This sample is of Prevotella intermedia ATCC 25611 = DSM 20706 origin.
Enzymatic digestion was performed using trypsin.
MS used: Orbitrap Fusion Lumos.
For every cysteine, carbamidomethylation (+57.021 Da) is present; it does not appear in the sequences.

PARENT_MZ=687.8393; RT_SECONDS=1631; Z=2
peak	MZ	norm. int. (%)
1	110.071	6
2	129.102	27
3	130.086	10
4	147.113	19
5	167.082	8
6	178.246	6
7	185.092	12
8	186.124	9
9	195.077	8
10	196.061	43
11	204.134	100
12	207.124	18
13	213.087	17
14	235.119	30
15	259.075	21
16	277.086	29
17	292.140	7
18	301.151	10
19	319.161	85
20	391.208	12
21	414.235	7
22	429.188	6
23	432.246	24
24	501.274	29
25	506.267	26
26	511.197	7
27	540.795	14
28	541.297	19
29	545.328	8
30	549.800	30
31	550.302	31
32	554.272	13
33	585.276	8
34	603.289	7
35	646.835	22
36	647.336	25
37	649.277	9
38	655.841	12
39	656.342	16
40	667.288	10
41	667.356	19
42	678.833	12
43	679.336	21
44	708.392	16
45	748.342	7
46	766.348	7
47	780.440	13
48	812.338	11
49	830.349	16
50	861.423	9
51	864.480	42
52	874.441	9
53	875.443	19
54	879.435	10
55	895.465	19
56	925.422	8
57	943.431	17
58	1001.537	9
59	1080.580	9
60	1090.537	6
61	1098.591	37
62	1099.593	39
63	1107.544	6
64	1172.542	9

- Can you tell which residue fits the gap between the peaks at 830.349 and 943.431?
  Peak-to-peak difference 113.082; matches leucine or isoleucine (L/I), residue mass 113.084.

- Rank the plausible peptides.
  #1 EM(ox)PHGVYIIN(deam)GK	99%

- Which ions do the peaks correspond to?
  imm. H at 110.071, y1-H2O at 129.102, y1-NH3 at 130.086, y1 at 147.113, y2-H2O at 186.124, y2 at 204.134, int. PH-CO at 207.124, b2-CH4SO at 213.087, int. PH at 235.119, b2-H2O at 259.075, b2 at 277.086, int. PHG at 292.140, y3-H2O at 301.151, y3 at 319.161, int. PHGV at 391.208, y4-H2O at 414.235, y4 at 432.246, y9++ at 501.274, b4 at 511.197, y5 at 545.328, y10++ at 549.800, y10++ isotope at 550.302, int. PHGVY at 554.272, b6-CH4SO at 603.289, b6-H2O at 649.277, parent-CH4SO++ at 655.841, parent-CH4SO++ isotope at 656.342, b6 at 667.288, int. PHGVYI at 667.356, parent-H2O++ at 678.833, y6 at 708.392, b7-CH4SO at 766.348, b7-H2O at 812.338, b7 at 830.349, y8 at 864.480, b8-CH4SO at 879.435, b8-H2O at 925.422, b8 at 943.431, y9 at 1001.537, y10 at 1098.591, y10 isotope at 1099.593, b10-CH4SO at 1107.544

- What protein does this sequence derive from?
  Peptidase (CTM50_07805, A0A246EVP6), residues 771 to 782; number of other genes with the same peptide: 12.

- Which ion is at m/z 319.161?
  The identity of the m/z 319.161 peak is y3: the last 3 residues (NGK), charge 1+.

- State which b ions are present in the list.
  b2, b4, b6, b7 and b8.